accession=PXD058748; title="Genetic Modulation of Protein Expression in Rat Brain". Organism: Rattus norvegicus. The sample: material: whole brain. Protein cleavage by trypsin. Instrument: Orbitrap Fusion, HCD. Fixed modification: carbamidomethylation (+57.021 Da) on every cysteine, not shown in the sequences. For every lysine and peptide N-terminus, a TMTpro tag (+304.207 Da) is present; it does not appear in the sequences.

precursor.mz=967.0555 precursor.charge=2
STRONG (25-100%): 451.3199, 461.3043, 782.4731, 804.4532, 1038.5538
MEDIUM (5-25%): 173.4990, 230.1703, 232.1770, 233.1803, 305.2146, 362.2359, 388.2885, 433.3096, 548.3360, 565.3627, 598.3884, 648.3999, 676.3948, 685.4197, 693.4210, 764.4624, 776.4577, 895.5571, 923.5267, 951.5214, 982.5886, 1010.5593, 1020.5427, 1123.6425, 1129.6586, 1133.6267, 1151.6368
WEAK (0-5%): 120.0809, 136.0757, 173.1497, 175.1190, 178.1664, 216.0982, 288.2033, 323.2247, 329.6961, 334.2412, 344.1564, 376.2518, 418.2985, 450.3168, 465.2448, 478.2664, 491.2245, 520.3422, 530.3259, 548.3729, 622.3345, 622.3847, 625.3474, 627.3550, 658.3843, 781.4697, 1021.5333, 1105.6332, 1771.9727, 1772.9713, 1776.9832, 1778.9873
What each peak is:
451.3199: y1+
598.3884: y2+
685.4197: y3+
782.4731: y4+
895.5571: y5+
982.5886: y6+
1129.6586: y7+
362.2359: b1+
461.3043: b2+
548.3360: b3+
676.3948: b4+
804.4532: b5+
951.5214: b6+
1038.5538: b7+
1151.6368: b8+
764.4624: y4-H2O+
530.3259: b3-H2O+
658.3843: b4-H2O+
1020.5427: b7-H2O+
1021.5333: b7-NH3+
1133.6267: b8-H2O+
334.2412: a1+
433.3096: a2+
520.3422: a3+
648.3999: a4+
776.4577: a5+
923.5267: a6+
1010.5593: a7+
1123.6425: a8+
216.0982: int. SQ
344.1564: int. SQQ
491.2245: int. SQQF
120.0809: imm F
305.2146: cleaved tag
First choice: GVSQQFSLPSFK (confidence 99%)
Modified residues: only the fixed ones; Theoretical neutral mass: 1932.0966 Da; Error: -0.1 ppm; Bonds covered: 11 of 11; Precursor neutral mass: 1932.096 Da; Residues whose order the peaks leave open: none